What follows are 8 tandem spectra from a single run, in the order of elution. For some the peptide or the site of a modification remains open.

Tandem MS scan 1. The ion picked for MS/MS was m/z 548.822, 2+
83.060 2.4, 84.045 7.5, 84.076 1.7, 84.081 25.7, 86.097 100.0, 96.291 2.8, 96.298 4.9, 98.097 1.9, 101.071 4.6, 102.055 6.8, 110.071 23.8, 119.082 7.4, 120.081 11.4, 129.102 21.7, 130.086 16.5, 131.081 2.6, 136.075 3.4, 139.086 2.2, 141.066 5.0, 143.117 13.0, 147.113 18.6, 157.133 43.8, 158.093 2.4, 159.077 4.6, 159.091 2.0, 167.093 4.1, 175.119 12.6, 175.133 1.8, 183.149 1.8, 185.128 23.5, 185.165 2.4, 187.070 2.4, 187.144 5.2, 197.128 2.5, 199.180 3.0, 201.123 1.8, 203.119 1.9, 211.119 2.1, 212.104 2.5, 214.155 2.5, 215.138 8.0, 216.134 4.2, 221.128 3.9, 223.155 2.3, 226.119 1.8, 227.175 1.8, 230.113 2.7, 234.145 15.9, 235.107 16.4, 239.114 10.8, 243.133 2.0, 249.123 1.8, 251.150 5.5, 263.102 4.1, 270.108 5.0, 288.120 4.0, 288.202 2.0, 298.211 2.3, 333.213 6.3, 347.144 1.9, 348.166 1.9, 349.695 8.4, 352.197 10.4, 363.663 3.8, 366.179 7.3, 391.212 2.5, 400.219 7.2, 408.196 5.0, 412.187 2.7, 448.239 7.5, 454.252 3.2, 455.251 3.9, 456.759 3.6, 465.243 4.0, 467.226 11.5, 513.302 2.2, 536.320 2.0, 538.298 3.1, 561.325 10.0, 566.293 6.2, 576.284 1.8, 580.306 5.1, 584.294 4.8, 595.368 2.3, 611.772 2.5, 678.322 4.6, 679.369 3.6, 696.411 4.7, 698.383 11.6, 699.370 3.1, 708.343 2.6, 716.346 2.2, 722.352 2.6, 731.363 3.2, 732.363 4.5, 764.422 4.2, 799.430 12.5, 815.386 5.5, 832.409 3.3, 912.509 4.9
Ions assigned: Imm-K-NH3 (84.08), Imm-L/I (86.10), Imm-H (110.07), y1-H2O (129.10), y1-NH3 (130.09), y1 (147.11), a2 (157.13), b2 (185.13), int IT-CO (187.14), int IT-H2O (197.13), int LI-CO (199.18), int TH-CO (211.12), int IT (215.14), y2-H2O (216.13), int HL-CO (223.16), int LI (227.18), y2 (234.15), int TH (239.11), int HL (251.15), b3 (298.21), y3 (333.21), y6++ (349.70), int ITH (352.20), int HLD (366.18), y7-H2O++ (391.21), y7++ (400.22), y4 (448.24), y8++ (456.76), int HLDV (465.24), int THLD (467.23), y9++ (513.30), b5 (536.32), y5 (561.33), y6 (698.38), b7 (764.42), y7 (799.43), y8 (912.51)
Likeliest peptide: ALITHLDVSK (near certain)
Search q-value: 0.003 | Cleavage: one end was not made by the enzyme | Stretches of unproven order: none

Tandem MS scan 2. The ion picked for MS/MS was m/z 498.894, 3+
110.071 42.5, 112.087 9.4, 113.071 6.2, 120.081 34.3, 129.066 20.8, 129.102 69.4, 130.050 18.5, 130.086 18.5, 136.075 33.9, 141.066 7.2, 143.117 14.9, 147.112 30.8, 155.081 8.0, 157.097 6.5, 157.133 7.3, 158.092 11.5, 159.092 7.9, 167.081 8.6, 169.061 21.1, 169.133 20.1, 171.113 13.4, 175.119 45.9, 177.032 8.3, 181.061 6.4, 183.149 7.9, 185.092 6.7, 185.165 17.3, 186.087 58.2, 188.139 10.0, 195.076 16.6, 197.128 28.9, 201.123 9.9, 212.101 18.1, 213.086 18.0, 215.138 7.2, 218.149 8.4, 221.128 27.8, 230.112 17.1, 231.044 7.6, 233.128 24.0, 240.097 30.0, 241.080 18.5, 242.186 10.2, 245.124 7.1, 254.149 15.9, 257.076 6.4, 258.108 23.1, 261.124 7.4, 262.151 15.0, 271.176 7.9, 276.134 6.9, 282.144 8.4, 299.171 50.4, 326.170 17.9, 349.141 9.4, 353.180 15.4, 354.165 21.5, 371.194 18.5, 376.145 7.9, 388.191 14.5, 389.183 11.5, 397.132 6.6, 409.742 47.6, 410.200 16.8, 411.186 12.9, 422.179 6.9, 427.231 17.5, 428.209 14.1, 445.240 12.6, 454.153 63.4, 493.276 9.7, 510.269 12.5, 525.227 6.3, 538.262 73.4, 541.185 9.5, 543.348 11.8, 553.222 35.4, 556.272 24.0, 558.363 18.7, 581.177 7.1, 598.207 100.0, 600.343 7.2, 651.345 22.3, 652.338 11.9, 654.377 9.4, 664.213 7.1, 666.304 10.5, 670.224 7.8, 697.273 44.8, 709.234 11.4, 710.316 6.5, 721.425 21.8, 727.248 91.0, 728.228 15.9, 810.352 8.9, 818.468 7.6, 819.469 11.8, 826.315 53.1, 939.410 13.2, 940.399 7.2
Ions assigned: Imm-R-NH3 (112.09), y1-NH3 (158.09), y1 (175.12), a2 (230.11), b2-H2O (240.10), b2-NH3 (241.08), y2-NH3 (245.12), b2 (258.11), y2 (262.15), int IGQ (299.17), b3-H2O (353.18), b3-NH3 (354.17), b3 (371.19), b4-H2O (410.20), b4-NH3 (411.19), b4 (428.21), y7-H2O++ (525.23), b5-H2O (538.26), b5 (556.27), b6-H2O (651.35), b6-NH3 (652.34), y3 (670.22), y4-H2O (709.23), y4 (727.25), y5 (826.32), y6 (939.41)
Likeliest peptide: QEIGQIVGC[+305.0682]SR (very likely)
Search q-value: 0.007 | Stretches of unproven order: Q1-E2

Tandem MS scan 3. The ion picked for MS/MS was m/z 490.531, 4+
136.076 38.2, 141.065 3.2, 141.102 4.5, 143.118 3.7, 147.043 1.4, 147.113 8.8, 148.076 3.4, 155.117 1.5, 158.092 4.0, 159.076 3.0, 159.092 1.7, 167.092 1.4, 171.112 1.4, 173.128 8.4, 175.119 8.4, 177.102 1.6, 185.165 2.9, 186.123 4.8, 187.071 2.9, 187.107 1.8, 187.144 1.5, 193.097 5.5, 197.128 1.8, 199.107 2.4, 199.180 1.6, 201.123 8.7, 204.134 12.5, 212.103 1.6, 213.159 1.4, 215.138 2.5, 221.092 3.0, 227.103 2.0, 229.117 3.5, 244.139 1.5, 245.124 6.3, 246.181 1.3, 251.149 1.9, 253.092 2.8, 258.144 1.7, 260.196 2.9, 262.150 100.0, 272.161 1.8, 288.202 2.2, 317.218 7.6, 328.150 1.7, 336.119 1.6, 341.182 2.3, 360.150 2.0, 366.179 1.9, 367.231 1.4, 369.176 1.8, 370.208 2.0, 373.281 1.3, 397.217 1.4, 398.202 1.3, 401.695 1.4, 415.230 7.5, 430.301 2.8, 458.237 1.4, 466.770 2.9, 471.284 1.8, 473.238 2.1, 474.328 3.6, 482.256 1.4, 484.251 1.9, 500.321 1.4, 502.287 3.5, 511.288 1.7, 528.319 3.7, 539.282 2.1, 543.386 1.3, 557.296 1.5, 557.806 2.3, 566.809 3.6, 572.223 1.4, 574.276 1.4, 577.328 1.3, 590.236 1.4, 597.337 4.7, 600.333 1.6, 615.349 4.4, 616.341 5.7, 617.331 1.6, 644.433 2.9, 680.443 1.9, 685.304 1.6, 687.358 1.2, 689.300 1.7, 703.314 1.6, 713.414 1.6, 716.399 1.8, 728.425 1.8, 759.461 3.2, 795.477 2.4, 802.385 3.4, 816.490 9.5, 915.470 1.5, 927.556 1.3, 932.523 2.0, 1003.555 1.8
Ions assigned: y1 (147.11), b1 (186.12), y2-NH3 (187.11), y2 (204.13), int AIS (272.16), y3 (317.22), int DHL (366.18), b4-H2O (397.22), b4-NH3 (398.20), b4 (415.23), y4 (430.30), y8++ (466.77), a5 (500.32), y9++ (502.29), b5-NH3 (511.29), b5 (528.32), y5 (543.39), y10-H2O++ (557.81), y10++ (566.81), b6-H2O (597.34), b6 (615.35), y11++ (616.34), y6 (680.44), y13++ (716.40), b7 (728.43), y7 (795.48), y8 (932.52), y9 (1003.56)
Likeliest peptide: [+57.0215]-KGTAISLVEAHDHLLLGK (likely)

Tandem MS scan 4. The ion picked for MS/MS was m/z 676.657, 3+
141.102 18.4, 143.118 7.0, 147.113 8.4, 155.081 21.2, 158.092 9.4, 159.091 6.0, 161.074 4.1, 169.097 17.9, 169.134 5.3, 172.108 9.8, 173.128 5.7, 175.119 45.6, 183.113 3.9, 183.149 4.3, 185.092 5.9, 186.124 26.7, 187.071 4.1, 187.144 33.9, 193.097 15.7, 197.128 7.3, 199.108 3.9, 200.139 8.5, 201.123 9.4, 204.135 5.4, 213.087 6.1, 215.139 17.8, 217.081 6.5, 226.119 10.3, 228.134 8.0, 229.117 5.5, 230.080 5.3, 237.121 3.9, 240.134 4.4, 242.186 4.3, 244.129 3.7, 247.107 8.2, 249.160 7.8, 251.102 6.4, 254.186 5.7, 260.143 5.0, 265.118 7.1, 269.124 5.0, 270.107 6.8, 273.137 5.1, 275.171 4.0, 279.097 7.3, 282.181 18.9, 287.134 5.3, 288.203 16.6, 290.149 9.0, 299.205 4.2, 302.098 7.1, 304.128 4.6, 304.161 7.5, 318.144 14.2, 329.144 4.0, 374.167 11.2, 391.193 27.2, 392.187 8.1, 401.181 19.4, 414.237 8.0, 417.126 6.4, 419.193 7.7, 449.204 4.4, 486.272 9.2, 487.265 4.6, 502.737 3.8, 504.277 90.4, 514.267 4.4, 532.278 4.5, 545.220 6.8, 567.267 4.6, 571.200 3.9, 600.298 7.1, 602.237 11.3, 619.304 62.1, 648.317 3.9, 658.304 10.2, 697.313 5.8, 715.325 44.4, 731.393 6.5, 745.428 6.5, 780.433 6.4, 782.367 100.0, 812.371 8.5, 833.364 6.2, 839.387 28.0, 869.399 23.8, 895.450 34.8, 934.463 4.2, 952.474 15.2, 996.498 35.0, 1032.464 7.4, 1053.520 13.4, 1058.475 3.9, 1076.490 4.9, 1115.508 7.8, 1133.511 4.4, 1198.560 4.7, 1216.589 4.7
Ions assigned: b2-H2O++ (141.10), a1 (143.12), int PG (155.08), y1-NH3 (158.09), int LS-CO (173.13), y1 (175.12), int LS-H2O (183.11), int DP-CO (185.09), int GE (187.07), int TL-CO (187.14), int TL-H2O (197.13), b3-NH3++ (199.11), int LS (201.12), int DP (213.09), int TL (215.14), int SE (217.08), int DL (229.12), int YT-CO (237.12), y4-NH3++ (244.13), int YT-H2O (247.11), int YD-CO (251.10), int YT (265.12), int DPG (270.11), int YD (279.10), b2-NH3 (282.18), y2-NH3 (287.13), b2 (299.21), int DGE (302.10), y2 (304.16), int PGY (318.14), y3-NH3 (374.17), y3 (391.19), b3 (414.24), int DGED (417.13), int PGYT (419.19), y4-H2O (486.27), y4 (504.28), int PGYTL (532.28), b5 (600.30), y5 (619.30), y11-H2O++ (648.32), b6-H2O (697.31), b6 (715.33), y6 (782.37), b7 (812.37), b8 (869.40), y7 (895.45), y8 (996.50), b9 (1032.46), b10-H2O (1115.51), b10 (1133.51), y10 (1216.59)
Likeliest peptide: [+57.0215]-LKDGEDPGYTLYDLSER (toss-up); alternatively LK[+57.0215]DGEDPGYTLYDLSER (long shot)

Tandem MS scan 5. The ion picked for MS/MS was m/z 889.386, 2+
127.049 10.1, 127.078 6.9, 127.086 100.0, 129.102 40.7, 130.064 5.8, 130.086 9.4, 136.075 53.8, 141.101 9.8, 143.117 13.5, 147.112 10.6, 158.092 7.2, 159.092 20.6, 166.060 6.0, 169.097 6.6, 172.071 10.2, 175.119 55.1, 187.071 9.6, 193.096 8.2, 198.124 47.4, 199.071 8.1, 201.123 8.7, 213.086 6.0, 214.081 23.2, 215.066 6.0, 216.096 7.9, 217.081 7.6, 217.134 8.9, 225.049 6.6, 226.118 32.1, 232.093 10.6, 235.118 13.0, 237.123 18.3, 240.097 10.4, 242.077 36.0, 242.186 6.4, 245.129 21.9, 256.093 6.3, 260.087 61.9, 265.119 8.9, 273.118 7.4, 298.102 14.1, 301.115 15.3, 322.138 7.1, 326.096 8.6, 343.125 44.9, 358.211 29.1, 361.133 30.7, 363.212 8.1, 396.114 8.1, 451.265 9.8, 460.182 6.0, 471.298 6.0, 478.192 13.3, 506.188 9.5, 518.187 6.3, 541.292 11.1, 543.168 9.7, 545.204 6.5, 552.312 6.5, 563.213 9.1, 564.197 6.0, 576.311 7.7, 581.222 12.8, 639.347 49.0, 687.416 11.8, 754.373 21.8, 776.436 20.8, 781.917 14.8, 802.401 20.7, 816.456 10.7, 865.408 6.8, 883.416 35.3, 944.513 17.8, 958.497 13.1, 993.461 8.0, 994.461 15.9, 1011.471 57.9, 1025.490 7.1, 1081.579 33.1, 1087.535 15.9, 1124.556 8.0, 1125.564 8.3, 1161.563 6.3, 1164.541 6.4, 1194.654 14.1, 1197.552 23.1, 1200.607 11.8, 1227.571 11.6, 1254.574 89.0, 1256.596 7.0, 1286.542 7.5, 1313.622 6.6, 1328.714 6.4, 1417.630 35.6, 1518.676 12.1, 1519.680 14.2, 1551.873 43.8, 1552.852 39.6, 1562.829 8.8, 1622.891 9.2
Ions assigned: Imm-Y (136.08), y1-NH3 (158.09), Imm-W (159.09), y1 (175.12), int DT-H2O (199.07), int DT (217.08), a2 (232.09), int TY-CO (237.12), b2-H2O (242.08), b2 (260.09), int TY (265.12), int TYG (322.14), b3-H2O (343.13), b3 (361.13), y3 (451.27), b4-H2O (506.19), y4 (552.31), b5-H2O (563.21), b5 (581.22), y5 (639.35), y6 (754.37), y7-H2O (865.41), y7 (883.42), y8-H2O (993.46), y8 (1011.47), y9 (1197.55), y10 (1254.57), y11 (1417.63), y12 (1518.68), y12 M+1 (1519.68)
Likeliest peptide: [+57.0215]-SDTYGWQEDSTYIR (likely)

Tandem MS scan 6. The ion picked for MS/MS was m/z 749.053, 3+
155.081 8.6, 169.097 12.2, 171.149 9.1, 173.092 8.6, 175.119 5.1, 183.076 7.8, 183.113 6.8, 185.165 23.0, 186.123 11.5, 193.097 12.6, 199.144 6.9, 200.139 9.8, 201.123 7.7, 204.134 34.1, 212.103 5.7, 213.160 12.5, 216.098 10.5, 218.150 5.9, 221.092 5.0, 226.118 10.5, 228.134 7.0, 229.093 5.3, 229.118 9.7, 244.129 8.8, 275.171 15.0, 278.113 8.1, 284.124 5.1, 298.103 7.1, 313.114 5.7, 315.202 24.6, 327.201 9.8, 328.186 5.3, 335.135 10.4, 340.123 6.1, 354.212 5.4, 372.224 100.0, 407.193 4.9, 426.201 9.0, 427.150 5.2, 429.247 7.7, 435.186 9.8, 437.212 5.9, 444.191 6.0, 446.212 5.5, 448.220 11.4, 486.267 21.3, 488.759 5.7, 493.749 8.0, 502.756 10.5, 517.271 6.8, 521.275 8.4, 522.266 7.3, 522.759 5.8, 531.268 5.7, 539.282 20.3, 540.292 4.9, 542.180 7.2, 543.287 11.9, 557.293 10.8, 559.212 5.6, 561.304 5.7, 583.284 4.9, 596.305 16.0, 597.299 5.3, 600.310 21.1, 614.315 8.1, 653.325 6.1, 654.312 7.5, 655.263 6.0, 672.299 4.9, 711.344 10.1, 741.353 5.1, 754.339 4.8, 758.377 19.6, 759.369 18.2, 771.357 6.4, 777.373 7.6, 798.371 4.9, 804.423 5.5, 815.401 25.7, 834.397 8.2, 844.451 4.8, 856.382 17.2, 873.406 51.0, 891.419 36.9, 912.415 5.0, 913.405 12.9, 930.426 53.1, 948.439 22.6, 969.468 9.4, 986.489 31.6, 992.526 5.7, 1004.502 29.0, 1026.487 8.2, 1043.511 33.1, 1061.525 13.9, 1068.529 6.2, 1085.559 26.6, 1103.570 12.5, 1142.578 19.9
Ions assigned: nothing assigned
Likeliest peptide: no confident match

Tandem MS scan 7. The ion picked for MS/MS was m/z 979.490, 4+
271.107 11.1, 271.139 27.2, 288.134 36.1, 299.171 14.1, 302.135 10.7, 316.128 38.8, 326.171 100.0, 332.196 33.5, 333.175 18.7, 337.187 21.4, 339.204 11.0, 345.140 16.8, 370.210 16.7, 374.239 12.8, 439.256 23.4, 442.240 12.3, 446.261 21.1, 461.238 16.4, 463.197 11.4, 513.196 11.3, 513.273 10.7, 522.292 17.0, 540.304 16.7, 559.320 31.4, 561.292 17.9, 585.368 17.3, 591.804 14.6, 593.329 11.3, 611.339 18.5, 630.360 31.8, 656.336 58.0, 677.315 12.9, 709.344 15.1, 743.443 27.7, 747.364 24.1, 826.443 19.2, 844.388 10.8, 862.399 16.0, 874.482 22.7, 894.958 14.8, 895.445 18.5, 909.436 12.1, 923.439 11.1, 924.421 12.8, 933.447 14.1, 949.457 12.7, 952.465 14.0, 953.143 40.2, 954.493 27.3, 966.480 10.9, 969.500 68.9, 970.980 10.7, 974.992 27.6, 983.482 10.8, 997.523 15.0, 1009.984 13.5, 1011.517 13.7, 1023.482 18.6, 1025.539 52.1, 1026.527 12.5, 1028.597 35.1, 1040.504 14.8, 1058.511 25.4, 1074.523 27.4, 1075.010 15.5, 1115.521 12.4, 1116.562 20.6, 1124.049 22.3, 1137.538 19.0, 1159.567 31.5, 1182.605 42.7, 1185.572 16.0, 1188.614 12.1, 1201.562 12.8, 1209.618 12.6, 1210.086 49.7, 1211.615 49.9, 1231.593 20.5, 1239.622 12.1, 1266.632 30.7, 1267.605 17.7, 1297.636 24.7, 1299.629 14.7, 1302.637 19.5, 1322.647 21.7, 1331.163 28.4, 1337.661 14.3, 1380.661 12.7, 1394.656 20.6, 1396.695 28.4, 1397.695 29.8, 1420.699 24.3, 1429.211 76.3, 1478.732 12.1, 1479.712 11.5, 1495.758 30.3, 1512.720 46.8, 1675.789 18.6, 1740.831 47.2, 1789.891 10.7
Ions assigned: int AET (302.14), int PVE (326.17), b3 (332.20), int TDQ (345.14), int LAGQ (370.21), y3 (374.24), int PVEI (439.26), b4 (461.24), int PVPVE (522.29), int PVEIT (540.30), y5 (559.32), y11++ (591.80), int PVEITA (611.34), y6 (630.36), b6 (677.32), y7 (743.44), b8-H2O (844.39), b8 (862.40), y8 (874.48), y16++ (894.96), y17++ (952.47), y26+++ (953.14), p-H2O++++ (974.99), y18++ (1009.98), b10-H2O (1040.50), b10 (1058.51), y19++ (1074.52), y20-NH3++ (1115.52), y20++ (1124.05), b11-H2O (1137.54), y21++ (1159.57), y11 (1182.61), b22-H2O++ (1201.56), y22++ (1210.09), y23++ (1266.63), y12 (1297.64), y24-NH3++ (1322.65), y24++ (1331.16), y25++ (1380.66), y13 (1396.70), y13 M+1 (1397.70), y26-NH3++ (1420.70), y26++ (1429.21), y27++ (1478.73), b14-NH3 (1479.71), y14 (1495.76), b28-NH3++ (1512.72)
Likeliest peptide: FLAETDQGPVPVEITAVEDDH[+57.0215]VVVDGNHMLAGQNLK (likely)

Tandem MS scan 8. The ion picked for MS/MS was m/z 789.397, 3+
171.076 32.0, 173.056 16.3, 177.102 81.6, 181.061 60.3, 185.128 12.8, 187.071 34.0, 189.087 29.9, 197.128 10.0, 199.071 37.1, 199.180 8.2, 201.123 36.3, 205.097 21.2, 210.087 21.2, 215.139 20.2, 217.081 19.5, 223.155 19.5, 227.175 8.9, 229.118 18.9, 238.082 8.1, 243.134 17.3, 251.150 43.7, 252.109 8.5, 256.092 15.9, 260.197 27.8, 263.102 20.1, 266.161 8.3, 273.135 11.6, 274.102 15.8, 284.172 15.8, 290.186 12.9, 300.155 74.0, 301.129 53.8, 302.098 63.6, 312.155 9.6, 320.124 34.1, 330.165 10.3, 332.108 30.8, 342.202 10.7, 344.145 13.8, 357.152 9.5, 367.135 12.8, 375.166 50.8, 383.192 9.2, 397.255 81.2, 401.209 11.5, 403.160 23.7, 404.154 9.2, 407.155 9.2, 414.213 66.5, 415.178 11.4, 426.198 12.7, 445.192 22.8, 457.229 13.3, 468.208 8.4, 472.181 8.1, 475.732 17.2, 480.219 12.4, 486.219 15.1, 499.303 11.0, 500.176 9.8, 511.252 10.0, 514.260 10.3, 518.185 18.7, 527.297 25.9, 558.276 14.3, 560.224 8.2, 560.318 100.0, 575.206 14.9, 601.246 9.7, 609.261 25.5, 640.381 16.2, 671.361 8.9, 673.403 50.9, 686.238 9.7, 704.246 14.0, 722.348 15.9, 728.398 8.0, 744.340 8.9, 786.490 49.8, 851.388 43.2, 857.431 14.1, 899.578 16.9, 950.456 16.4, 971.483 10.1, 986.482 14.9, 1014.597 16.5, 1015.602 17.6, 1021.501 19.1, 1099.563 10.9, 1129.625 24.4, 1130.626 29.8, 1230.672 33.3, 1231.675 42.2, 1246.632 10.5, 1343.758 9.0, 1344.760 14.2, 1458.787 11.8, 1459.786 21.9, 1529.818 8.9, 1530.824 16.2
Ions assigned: b2 (252.11), y2-H2O (266.16), y2 (284.17), b3 (367.14), b7++ (426.20), b8++ (475.73), b4 (480.22), b9++ (511.25), y4 (514.26), b5 (609.26), b6 (722.35), y6 (728.40), b7 (851.39), y7 (857.43), b8 (950.46), y8 (986.48), b9 (1021.50), y9 (1099.56), y10 (1246.63)
Likeliest peptide: [+57.0215]-GHDIEIEVAVFLEETLTEHK (long shot); alternatively GH[+57.0215]DIEIEVAVFLEETLTEHK (long shot)

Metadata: This one is from Escherichia coli. Enzyme used for proteolysis: trypsin. How were the spectra acquired? On Q Exactive, using HCD.